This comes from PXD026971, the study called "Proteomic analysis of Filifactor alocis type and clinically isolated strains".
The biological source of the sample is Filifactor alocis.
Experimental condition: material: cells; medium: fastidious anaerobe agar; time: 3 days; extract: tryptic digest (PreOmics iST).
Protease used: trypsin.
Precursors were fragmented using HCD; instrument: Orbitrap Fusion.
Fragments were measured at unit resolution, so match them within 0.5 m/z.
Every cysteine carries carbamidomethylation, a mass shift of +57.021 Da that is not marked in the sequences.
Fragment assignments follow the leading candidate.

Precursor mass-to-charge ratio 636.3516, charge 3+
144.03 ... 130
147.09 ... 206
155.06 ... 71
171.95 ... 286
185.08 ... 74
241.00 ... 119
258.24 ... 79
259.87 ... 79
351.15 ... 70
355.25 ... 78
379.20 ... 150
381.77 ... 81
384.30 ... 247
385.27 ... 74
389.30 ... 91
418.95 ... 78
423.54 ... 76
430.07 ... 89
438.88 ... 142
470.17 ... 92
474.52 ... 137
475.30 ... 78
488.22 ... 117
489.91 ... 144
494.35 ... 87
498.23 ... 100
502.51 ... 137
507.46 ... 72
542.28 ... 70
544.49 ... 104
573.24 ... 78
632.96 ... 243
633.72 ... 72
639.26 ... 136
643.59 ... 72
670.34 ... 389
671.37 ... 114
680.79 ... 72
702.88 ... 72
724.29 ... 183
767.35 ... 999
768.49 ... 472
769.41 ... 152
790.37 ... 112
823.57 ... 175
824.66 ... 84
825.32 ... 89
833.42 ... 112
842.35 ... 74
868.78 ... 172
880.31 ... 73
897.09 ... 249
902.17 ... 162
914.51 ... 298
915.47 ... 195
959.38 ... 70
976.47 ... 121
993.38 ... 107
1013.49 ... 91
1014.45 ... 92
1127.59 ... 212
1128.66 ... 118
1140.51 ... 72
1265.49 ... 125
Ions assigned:
147.09	y(1) +K
389.30	y(3) +LE
573.24	y(5) +AL
670.34	y(6) +P
767.35	y(7) +P
384.30	y(7)^2+
914.51	y(8) +F
1013.49	y(9) +V
507.46	y(9)^2+
1127.59	y(10) +N
632.96	y(11)^2+ +H
825.32	y(15)^2+
868.78	y(16)^2+ +S
897.09	y(17)^2+ +G
171.95	b(2) +NG
993.38	b(10)
1140.51	b(11) +F
258.24	y(2)-18
498.23	y(9)-18^2+
155.06	b(2)-17
241.00	b(3)-18
438.88	b(9)-18^2+
976.47	b(10)-17
488.22	b(10)-18^2+
144.03	a(2)
671.37	y(6) 13C
768.49	y(7) 13C
915.47	y(8) 13C
1128.66	y(10) 13C
Proposed peptides: {"NGSATIVHNVFPPALLEK": "almost certain, 99%"}
Elemental formula: C87H139N23O25 | Theoretical neutral mass: 1906.0312 Da | Precursor error: +0.9 ppm | Bond coverage: 12 of 17 | Protein: Electron transfer flavoprotein small subunit (HMPREF0389_01597, D6GU07) | Precursor neutral mass: 1906.033 Da | Order not fixed by the main ion series: A4-V7, A14-L15, L16-E17